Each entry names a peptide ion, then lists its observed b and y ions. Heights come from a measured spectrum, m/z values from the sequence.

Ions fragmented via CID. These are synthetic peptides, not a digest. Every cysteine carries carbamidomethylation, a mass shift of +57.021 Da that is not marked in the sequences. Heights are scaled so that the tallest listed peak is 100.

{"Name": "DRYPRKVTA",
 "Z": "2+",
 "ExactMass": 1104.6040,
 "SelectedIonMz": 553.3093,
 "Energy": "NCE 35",
 "peakList": [[272.135,2,"b2"],[344.680,2,"b5^2"],[408.727,4,"b6^2"],[418.266,4,"y4"],[435.199,2,"b3"],[458.262,4,"b7^2"],[495.796,100,"y8^2"],[508.785,6,"b8^2"],[532.251,2,"b4"],[671.420,3,"y6"],[688.353,2,"b5"],[834.483,6,"y7"]]}

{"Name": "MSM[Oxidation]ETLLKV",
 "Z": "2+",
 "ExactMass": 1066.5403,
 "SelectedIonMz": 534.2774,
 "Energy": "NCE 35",
 "peakList": [[219.080,8,"b2"],[246.181,44,"y2"],[287.202,2,"y5^2"],[359.265,12,"y3"],[366.115,6,"b3"],[425.241,17,"y7^2"],[468.757,7,"y8^2"],[472.349,14,"y4"],[475.738,83,"b8^2"],[495.158,17,"b4"],[573.397,14,"y5"],[596.205,7,"b5"],[702.440,14,"y6"],[709.290,21,"b6"],[822.374,100,"b7"],[849.475,25,"y7"],[936.507,25,"y8"],[950.469,17,"b8"]]}

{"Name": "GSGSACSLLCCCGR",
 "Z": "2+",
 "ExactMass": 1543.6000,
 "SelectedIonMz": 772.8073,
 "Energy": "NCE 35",
 "peakList": [[232.140,2,"y2"],[360.151,4,"b5"],[392.171,9,"y3"],[513.220,2,"y8^2"],[520.182,4,"b6"],[552.202,37,"y4"],[593.235,5,"y9^2"],[607.214,3,"b7"],[628.754,4,"y10^2"],[672.270,5,"y11^2"],[700.781,19,"y12^2"],[712.232,100,"y5"],[720.298,11,"b8"],[744.297,6,"y13^2"],[825.316,75,"y6"],[833.382,14,"b9"],[938.401,23,"y7"],[993.413,14,"b10"],[1025.432,43,"y8"],[1153.443,4,"b11"],[1185.463,35,"y9"],[1256.500,7,"y10"],[1313.474,4,"b12"],[1370.496,2,"b13"]]}

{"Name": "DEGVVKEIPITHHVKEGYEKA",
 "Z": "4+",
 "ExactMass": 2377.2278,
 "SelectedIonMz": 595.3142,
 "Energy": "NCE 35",
 "peakList": [[218.150,2,"y2"],[245.077,6,"b2"],[302.098,3,"b3"],[399.872,1,"y10^3"],[401.167,4,"b4"],[412.711,2,"y7^2"],[433.554,2,"y11^3"],[435.732,1,"b8^2"],[462.245,1,"y8^2"],[471.249,1,"y12^3"],[484.258,4,"b9^2"],[500.235,3,"b5"],[503.600,62,"y13^3"],[530.775,5,"y9^2"],[541.295,18,"y14^3"],[567.277,8,"y5"],[584.309,3,"y15^3"],[599.304,2,"y10^2"],[627.007,5,"y16^3"],[628.330,2,"b6"],[649.828,14,"y11^2"],[659.854,11,"b12^2"],[678.021,2,"b18^3"],[693.053,4,"y18^3"],[696.320,3,"y6"],[706.370,20,"y12^2"],[712.060,23,"y19^3"],[721.036,3,"b19^3"],[728.383,3,"b13^2"],[754.896,100,"y13^2"],[757.373,27,"b7"],[763.734,8,"b20^3"],[777.917,3,"b14^2"],[811.438,3,"y14^2"],[824.415,3,"y7"],[841.965,2,"b15^2"],[870.457,17,"b8"],[875.960,3,"y15^2"],[940.007,1,"y16^2"],[1060.542,2,"y9"]]}

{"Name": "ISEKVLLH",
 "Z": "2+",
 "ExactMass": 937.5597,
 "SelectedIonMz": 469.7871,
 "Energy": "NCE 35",
 "peakList": [[156.077,63,"y1"],[201.123,10,"b2"],[241.160,1,"y4^2"],[269.161,18,"y2"],[305.208,5,"y5^2"],[330.166,2,"b3"],[369.729,17,"y6^2"],[382.245,21,"y3"],[392.252,2,"b7^2"],[413.245,100,"y7^2"],[458.261,10,"b4"],[481.313,22,"y4"],[557.329,13,"b5"],[609.408,28,"y5"],[670.413,27,"b6"],[738.451,37,"y6"],[783.497,83,"b7"],[825.483,33,"y7"]]}

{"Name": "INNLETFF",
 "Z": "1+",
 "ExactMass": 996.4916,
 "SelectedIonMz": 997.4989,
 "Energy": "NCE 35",
 "peakList": [[342.177,6,"b3"],[455.261,7,"b4"],[543.245,4,"y4"],[584.304,24,"b5"],[656.329,4,"y5"],[685.352,33,"b6"],[770.372,13,"y6"],[832.420,100,"b7"],[884.415,3,"y7"]]}

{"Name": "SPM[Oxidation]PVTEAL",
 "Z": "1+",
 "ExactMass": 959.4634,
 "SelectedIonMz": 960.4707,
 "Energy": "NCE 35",
 "peakList": [[332.182,2,"y3"],[433.229,3,"y4"],[528.249,33,"b5"],[532.298,2,"y5"],[629.296,100,"b6"],[758.339,66,"b7"],[776.386,34,"y7"],[829.376,91,"b8"],[873.439,4,"y8"]]}

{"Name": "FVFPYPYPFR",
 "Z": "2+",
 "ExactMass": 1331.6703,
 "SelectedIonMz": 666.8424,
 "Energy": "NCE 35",
 "peakList": [[247.144,13,"b2"],[394.213,18,"b3"],[419.240,4,"y3"],[421.713,2,"y6^2"],[470.240,10,"y7^2"],[543.774,100,"y8^2"],[654.329,6,"b5"],[679.356,13,"y5"],[842.420,3,"y6"],[914.445,3,"b7"],[939.472,65,"y7"],[1086.541,13,"y8"]]}

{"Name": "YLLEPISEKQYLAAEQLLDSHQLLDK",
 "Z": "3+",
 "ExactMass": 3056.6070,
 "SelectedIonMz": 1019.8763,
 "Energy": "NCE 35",
 "peakList": [[375.224,3,"y3"],[390.239,4,"b3"],[420.732,1,"y7^2"],[478.246,1,"y8^2"],[488.308,2,"y4"],[519.281,6,"b4"],[534.788,1,"y9^2"],[591.330,2,"y10^2"],[616.334,3,"b5"],[682.858,1,"b11^2"],[719.880,3,"y12^2"],[729.418,3,"b6"],[739.401,1,"b12^2"],[753.425,5,"y6"],[755.399,4,"y13^2"],[774.919,1,"b13^2"],[790.918,2,"y14^2"],[810.438,3,"b14^2"],[816.450,3,"b7"],[840.457,14,"y7"],[847.460,44,"y15^2"],[874.959,4,"b15^2"],[928.991,11,"y16^2"],[938.988,8,"b16^2"],[945.493,4,"b8"],[955.484,19,"y8"],[993.021,10,"y17^2"],[995.530,5,"b17^2"],[1052.072,4,"b18^2"],[1057.068,9,"y18^2"],[1068.568,15,"y9"],[1109.586,3,"b19^2"],[1121.589,2,"y19^2"],[1153.102,2,"b20^2"],[1165.105,14,"y20^2"],[1181.652,6,"y10"],[1201.646,3,"b10"],[1221.631,2,"b21^2"],[1270.174,100,"y22^2"],[1285.661,3,"b22^2"],[1309.711,5,"y11"],[1334.695,4,"y23^2"],[1342.203,3,"b23^2"],[1364.710,3,"b11"],[1391.237,17,"y24^2"],[1398.745,13,"b24^2"],[1438.754,3,"y12"],[1447.779,2,"y25^2"],[1456.258,11,"b25^2"],[1477.794,3,"b12"],[1509.791,2,"y13"],[1548.831,2,"b13"],[1580.828,2,"y14"],[1619.868,2,"b14"],[1748.911,2,"b15"]]}

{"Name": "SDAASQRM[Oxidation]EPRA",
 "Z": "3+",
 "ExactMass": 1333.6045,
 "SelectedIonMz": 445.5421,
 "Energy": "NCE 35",
 "peakList": [[203.066,10,"b2"],[274.103,6,"b3"],[343.209,4,"y3"],[345.140,3,"b4"],[388.198,3,"y6^2"],[452.227,2,"y7^2"],[495.743,29,"y8^2"],[496.709,20,"b9^2"],[531.261,20,"y9^2"],[566.780,100,"y10^2"],[624.294,3,"y11^2"]]}

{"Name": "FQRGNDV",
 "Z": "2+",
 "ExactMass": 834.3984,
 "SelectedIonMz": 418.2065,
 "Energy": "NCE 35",
 "peakList": [[233.113,9,"y2"],[276.134,11,"b2"],[302.154,1,"b5^2"],[344.672,2,"y6^2"],[359.667,100,"b6^2"],[404.178,3,"y4"],[432.235,8,"b3"],[489.257,2,"b4"],[560.279,24,"y5"],[603.300,12,"b5"],[688.337,4,"y6"],[718.327,14,"b6"]]}

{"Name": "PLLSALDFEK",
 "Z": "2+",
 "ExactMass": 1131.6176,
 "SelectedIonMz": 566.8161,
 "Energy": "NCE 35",
 "peakList": [[211.144,28,"b2"],[324.228,13,"b3"],[411.260,6,"b4"],[423.224,12,"y3"],[482.297,5,"b5"],[538.251,11,"y4"],[595.381,4,"b6"],[651.335,15,"y5"],[710.408,10,"b7"],[722.372,17,"y6"],[809.404,59,"y7"],[922.488,100,"y8"],[986.519,4,"b9"],[1035.572,8,"y9"]]}